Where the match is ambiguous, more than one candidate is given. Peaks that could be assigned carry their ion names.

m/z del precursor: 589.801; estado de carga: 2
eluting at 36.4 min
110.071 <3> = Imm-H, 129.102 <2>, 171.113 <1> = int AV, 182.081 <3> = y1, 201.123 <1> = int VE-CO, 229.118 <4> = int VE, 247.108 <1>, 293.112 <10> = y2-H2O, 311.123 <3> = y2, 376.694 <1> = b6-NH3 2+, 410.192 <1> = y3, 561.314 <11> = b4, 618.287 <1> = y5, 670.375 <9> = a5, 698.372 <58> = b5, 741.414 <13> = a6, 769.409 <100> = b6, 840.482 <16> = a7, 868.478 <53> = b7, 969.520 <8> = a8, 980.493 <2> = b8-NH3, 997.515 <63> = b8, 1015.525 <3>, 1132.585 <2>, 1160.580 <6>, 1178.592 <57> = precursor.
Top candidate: RLYQHAVEY (0.99)
Modified residues: none; Formula: C54H79N15O15; Theoretical neutral mass: 1177.5880 Da; Bond coverage: 5 of 8; Protein match: Vacuolar protein sorting-associated protein 4A (VPS4A, Q9UN37); Measured neutral mass: 1177.587 Da; Stretches of unproven order: R1-Q4

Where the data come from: The sample was prepared from Homo sapiens. No protease digestion was performed before the peptides were measured. What were the spectra measured on? Orbitrap Fusion Lumos.